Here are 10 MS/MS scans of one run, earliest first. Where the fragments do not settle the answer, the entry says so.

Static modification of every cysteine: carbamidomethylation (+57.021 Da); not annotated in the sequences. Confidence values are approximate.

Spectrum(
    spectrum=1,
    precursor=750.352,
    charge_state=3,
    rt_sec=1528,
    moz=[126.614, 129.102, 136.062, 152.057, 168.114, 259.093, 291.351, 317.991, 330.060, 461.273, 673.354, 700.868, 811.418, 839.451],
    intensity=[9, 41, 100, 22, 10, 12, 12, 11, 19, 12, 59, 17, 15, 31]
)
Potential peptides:
#1 EETNGPSNQKPVKS[Phospho]PDNSIK (prob. 50%)
#2 EETNGPS[Phospho]NQKPVKSPDNSIK (prob. 10%)
Fragment matches for the leading candidate:
ion	m/z
y4+	461.273
y6+	673.354
b2+	259.093
y1-H2O+	129.102
y16-H3PO4++	839.451

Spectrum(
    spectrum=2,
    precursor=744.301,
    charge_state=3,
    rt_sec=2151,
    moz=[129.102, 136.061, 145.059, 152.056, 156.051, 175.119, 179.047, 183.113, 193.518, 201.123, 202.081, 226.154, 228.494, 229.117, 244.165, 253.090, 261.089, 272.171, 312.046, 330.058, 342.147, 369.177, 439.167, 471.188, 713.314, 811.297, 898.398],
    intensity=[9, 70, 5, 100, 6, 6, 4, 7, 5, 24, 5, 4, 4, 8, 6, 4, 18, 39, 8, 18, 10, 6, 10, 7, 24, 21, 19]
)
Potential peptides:
#1 EVMESAVGNSSGSGQNEES[Phospho]PR (prob. 90%)
Modified residues: phosphorylation on S19; Bonds covered: 5 of 20
Fragment matches:
ion	m/z
y1+	175.119
y2+	272.171
y3+	439.167
y6+	811.297
b2+	229.117
y6-H3PO4+	713.314
y8-H3PO4+	898.398
b3-H2O+	342.147
b4-H2O+	471.188
a2+	201.123
internal GSG	202.081

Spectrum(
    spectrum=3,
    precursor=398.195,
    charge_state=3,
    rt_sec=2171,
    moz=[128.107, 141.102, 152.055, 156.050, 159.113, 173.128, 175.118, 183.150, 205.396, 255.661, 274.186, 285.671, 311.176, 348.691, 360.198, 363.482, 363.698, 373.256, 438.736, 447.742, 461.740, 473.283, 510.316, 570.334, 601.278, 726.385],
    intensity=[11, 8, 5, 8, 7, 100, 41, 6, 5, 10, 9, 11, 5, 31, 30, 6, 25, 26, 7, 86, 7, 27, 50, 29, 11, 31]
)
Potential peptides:
#1 SIS[Phospho]VSEHVVR (prob. 95%)
Modified residues: phosphorylation on S3; Bonds covered: 5 of 9
Fragment matches:
ion	m/z
y1+	175.118
y2+	274.186
y3+	373.256
y4+	510.316
y4++	255.661
y6+	726.385
y6++	363.698
y5-H2O++	311.176
y8-H3PO4++	447.742
a2+	173.128

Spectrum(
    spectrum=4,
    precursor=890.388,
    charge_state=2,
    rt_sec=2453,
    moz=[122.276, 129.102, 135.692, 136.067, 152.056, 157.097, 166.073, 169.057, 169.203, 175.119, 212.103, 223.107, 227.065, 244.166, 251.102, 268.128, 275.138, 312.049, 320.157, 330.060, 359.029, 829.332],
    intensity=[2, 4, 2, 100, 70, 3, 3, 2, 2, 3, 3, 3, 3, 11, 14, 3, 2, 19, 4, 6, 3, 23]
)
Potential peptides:
#1 GVYSSTNELTTDST[Phospho]PK (prob. 50%)
#2 GVYSSTNELTTDS[Phospho]TPK (prob. 20%)
#3 GVYSSTNELTT[Phospho]DSTPK (prob. 5%)
#4 GVYSSTNELT[Phospho]TDSTPK (prob. 5%)
Fragment matches for the leading candidate:
ion	m/z
y2+	244.166
y7+	829.332
b2+	157.097
b3+	320.157
a2+	129.102

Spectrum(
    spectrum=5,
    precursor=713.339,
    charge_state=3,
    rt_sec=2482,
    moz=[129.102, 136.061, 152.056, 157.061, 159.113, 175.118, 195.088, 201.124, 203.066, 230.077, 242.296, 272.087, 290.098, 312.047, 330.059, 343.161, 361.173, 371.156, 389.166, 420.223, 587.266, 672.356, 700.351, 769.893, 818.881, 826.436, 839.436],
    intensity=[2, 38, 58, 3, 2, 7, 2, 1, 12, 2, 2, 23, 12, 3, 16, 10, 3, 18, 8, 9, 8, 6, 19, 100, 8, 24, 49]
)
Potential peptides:
#1 SDSVLPASHGHLPQAGS[Phospho]LER (prob. 90%)
Modified residues: phosphorylation on S17; Bonds covered: 5 of 19
Fragment matches:
ion	m/z
y1+	175.118
y15++	818.881
b2+	203.066
b3+	290.098
b4+	389.166
y8-H3PO4+	839.436
y8-H3PO4++	420.223
y15-H3PO4++	769.893
y16-H3PO4++	826.436
b3-H2O+	272.087
b4-H2O+	371.156
a4+	361.173
internal HG	195.088
internal PASHGH	587.266

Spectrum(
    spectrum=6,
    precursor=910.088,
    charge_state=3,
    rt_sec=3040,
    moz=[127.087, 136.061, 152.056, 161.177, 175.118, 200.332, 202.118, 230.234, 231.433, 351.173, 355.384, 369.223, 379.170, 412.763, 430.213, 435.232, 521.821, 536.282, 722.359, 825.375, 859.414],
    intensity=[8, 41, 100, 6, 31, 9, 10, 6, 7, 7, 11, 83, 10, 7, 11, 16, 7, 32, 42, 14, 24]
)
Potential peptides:
#1 GPSHPLDLGTSS[Phospho]PNTSQIHWTPYR (prob. 40%)
#2 GPSHPLDLGTSSPNTS[Phospho]QIHWTPYR (prob. 15%)
#3 GPSHPLDLGTS[Phospho]SPNTSQIHWTPYR (prob. 15%)
#4 GPSHPLDLGTSSPNT[Phospho]SQIHWTPYR (prob. 10%)
Fragment matches for the leading candidate:
ion	m/z
y1+	175.118
y3+	435.232
y4+	536.282
y5+	722.359
y6+	859.414
y6++	430.213
b4+	379.170
a2+	127.087
a4+	351.173

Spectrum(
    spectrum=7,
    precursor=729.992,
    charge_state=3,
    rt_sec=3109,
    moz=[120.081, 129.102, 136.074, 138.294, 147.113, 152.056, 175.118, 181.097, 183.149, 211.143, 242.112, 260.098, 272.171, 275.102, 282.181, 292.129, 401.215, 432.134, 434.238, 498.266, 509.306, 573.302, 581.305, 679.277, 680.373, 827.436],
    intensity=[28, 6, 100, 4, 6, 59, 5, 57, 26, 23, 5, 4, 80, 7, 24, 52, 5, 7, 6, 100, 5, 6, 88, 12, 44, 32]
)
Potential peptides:
#1 YQPLASTASDNDFVT[Phospho]PEPR (prob. 99%)
Modified residues: phosphorylation on T15; Bonds covered: 7 of 18
Fragment matches:
ion	m/z
y1+	175.118
y2+	272.171
y3+	401.215
y4+	498.266
y5+	679.277
b2+	292.129
b5+	573.302
y5-H3PO4+	581.305
y6-H3PO4+	680.373
y7-H3PO4+	827.436
b2-NH3+	275.102
internal PL-CO	183.149
internal PL	211.143
internal PLA	282.181
internal SDND	432.134
imm. F	120.081
imm. Y	136.074

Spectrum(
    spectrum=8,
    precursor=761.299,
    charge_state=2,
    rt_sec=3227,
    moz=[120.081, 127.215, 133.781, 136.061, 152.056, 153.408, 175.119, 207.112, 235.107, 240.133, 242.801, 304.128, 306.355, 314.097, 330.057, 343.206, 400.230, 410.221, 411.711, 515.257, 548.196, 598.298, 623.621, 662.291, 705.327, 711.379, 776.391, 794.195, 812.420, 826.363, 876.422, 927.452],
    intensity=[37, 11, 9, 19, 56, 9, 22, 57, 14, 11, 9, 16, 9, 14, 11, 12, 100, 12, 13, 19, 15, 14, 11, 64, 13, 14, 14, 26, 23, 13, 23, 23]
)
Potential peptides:
#1 SFS[Phospho]EDTLM[Oxidation]DGPAR (prob. 98%)
Modified residues: phosphorylation on S3 and oxidation on M8; Bonds covered: 7 of 12
Fragment matches:
ion	m/z
y1+	175.119
y3+	343.206
y4+	400.230
y5+	515.257
y6+	662.291
y8+	876.422
b2+	235.107
y7-CH4SO+	711.379
y8-CH4SO+	812.420
y9-CH4SO+	927.452
b3-H3PO4+	304.128
b5-H3PO4+	548.196
a2+	207.112
imm. F	120.081

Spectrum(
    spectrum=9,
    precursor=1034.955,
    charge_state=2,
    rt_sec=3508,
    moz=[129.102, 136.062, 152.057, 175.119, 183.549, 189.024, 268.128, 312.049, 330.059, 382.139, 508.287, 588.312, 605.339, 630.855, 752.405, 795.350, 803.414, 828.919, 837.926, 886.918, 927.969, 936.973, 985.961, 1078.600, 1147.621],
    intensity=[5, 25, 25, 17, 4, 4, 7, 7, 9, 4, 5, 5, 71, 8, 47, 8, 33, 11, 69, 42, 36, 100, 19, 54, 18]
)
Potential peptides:
#1 TPS[Phospho]SEEIS[Phospho]PTKFPGLYR (prob. 80%)
#2 T[Phospho]PSSEEIS[Phospho]PTKFPGLYR (prob. 10%)
#3 TPSS[Phospho]EEIS[Phospho]PTKFPGLYR (prob. 5%)
Fragment matches for the leading candidate:
ion	m/z
y1+	175.119
y4+	508.287
y5+	605.339
y6+	752.405
y9+	1078.600
y5-NH3+	588.312
y10-H3PO4+	1147.621
y11-H3PO4++	630.855
y14-H3PO4++	803.414
y15-H3PO4++	886.918
b3-H3PO4+	268.128
prec-H3PO4++	985.961

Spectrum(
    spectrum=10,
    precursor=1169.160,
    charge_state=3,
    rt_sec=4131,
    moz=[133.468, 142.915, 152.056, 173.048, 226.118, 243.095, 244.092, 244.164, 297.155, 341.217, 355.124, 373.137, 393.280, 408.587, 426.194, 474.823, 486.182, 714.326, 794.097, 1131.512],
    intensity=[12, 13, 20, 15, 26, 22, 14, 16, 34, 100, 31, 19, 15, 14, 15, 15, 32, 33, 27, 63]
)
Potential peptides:
#1 [Acetyl]-AEQDVENDLLDYDEEEEPQAPQEST[Phospho]PAPPK (prob. 45%)
#2 [Acetyl]-AEQDVENDLLDYDEEEEPQAPQES[Phospho]TPAPPK (prob. 15%)
Fragment matches for the leading candidate:
ion	m/z
y2+	244.164
y3+	341.217
y10+	1131.512
y13++	714.326
b2+	243.095
b4+	486.182
internal PQ	226.118
internal QD	244.092
internal PQA	297.155
internal EQD-H2O	355.124
internal EQD	373.137
internal EPQA	426.194

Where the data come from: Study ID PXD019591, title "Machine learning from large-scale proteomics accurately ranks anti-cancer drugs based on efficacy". Origin (species): Homo sapiens. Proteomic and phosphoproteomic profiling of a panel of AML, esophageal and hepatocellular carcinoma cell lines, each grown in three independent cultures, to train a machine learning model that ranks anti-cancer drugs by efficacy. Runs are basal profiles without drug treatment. The sample: material: cancer cell line. For digestion, trypsin was used. The instrument was Q Exactive Plus.